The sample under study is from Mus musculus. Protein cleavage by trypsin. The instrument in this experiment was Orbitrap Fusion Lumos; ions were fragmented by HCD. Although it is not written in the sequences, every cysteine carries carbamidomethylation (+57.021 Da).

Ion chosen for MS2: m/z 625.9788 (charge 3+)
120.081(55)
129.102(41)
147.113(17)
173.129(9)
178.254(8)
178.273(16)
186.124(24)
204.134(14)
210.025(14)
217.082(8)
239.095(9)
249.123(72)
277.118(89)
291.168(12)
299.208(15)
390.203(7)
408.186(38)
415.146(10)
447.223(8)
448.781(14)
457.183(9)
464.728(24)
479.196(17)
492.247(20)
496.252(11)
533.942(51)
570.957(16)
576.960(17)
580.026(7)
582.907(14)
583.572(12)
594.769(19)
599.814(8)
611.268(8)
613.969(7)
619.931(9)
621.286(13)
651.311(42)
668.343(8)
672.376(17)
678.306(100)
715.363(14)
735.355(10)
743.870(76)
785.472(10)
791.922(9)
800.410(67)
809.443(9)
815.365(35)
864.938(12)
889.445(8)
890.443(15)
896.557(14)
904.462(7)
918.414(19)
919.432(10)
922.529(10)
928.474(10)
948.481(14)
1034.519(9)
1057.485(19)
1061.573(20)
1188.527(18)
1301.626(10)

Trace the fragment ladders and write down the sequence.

Precursor: m/z 625.9788; charge: 3+; neutral mass: 1874.915 Da.

From a start of water plus a proton (19.018), the y ions read from the C-terminal end:
y1 147.113: +128.095 = K
y2 204.134: +57.021 = G
y3 291.168: +87.034 = S
y? 492.247: +201.079 = a mass that would fit N + S
y? 621.286: +129.039 = E
y? 678.306: +57.020 = G
y? 815.365: +137.059 = H
y? 1057.485: +242.120 = a mass that would fit E + L/I, or K + N, or N + Q
y? 1188.527: +131.042 = M
y? 1301.626: +113.099 = L/I
MH+ minus the last y ion: 574.30 = a gap of unknown composition

b ladder, starting at 1.007 for a proton, read from the N-terminus:
b2 277.118: +276.111 = a mass that would fit E + F
b3 390.203: +113.085 = L/I
b4 447.223: +57.020 = G
b? 948.481: +501.258 = a gap of unknown composition
b? 1061.573: +113.092 = L/I

The complement of y 1301.626 lies 128.08 from b 447.223: K
The complement of y 1057.485 lies 129.04 from b 948.481: E

Together the steps give <gap 276.111>LGKLMELHGE<gap 201.079>SGK, with each open stretch written as its mass. Leu and Ile weigh the same, so both are written L.

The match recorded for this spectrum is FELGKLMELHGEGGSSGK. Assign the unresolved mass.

276.111: FE, 276.111 by calculation
201.079: GGS, 201.075 by calculation
Peptide mass: 1874.920 Da (calculated).

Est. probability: 99%
Annotation: 120.081 imm. F, 129.102 y1-H2O, 147.113 y1, 186.124 y2-H2O, 204.134 y2, 249.123 a2, 277.118 b2, 291.168 y3, 299.208 LGK internal, 390.203 b3, 408.186 y9(2+), 447.223 b4, 464.728 y10(2+), 492.247 y6, 496.252 y15(3+), 533.942 y16(3+), 576.960 y17(3+), 594.769 y12(2+), 599.814 b10(2+), 621.286 y7, 651.311 y13(2+), 678.306 y8, 715.363 y14(2+), 735.355 y15-NH3(2+), 743.870 y15(2+), 800.410 y16(2+), 815.365 y9, 864.938 y17(2+), 948.481 b8, 1057.485 y11, 1061.573 b9, 1188.527 y12, 1301.626 y13